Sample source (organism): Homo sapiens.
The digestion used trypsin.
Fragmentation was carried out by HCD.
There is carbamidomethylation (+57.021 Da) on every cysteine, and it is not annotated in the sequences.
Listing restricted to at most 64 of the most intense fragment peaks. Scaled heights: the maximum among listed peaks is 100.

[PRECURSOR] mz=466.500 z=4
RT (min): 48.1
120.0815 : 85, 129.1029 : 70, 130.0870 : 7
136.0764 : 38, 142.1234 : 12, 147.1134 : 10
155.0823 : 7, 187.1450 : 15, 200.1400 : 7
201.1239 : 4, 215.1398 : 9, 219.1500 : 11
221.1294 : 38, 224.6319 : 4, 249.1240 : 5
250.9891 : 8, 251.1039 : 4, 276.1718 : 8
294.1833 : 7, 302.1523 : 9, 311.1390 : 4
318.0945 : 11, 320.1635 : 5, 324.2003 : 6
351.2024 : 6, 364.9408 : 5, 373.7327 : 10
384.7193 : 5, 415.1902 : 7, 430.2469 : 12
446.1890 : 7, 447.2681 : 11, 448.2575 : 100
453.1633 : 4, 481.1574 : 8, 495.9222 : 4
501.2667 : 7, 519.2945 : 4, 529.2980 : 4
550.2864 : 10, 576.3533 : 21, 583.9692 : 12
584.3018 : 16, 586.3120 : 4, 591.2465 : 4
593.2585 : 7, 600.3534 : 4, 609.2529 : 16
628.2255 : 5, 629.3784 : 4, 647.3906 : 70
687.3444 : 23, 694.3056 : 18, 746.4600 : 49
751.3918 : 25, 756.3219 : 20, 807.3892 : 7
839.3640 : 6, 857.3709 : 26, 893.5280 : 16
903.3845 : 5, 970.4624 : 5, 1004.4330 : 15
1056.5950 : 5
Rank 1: ITFKSDDYFVAKPGFK - secure, 99%
Mods: none | Formula: C90H131N19O24 | Theoretical neutral mass: 1861.9614 Da | Species: Homo sapiens | Measured neutral mass: 1861.971 Da | Order not fixed by the main ion series: S5-D6
Peak assignments:
y4+: 448.2575
imm F: 120.0815
y6+: 647.3906
y1-H2O+: 129.1029
y7+: 746.4600
imm Y: 136.0764
internal TF-CO: 221.1294
y13++: 751.3918
y12++: 687.3444
y5+: 576.3533
y15+++ M+1: 584.3018
y8+: 893.5280
a2+: 187.1450
y15+++: 583.9692
y4-H2O+: 430.2469
internal SDD: 318.0945
y8++: 447.2681
y14+++: 550.2864
y7++: 373.7327
y1+: 147.1134
internal PGF: 302.1523
b2+: 215.1398
internal SDDY: 481.1574
y2-H2O+: 276.1718
y2+: 294.1833
internal KSDD: 446.1890
y1-NH3+: 130.0870
b7+: 807.3892
y13+++: 501.2667
internal AK: 200.1400
internal PG: 155.0823
y3+: 351.2024
y6++: 324.2003
internal TF: 249.1240
y9+: 1056.5950
b8+: 970.4624
y10++: 586.3120
internal YF: 311.1390
y4++: 224.6319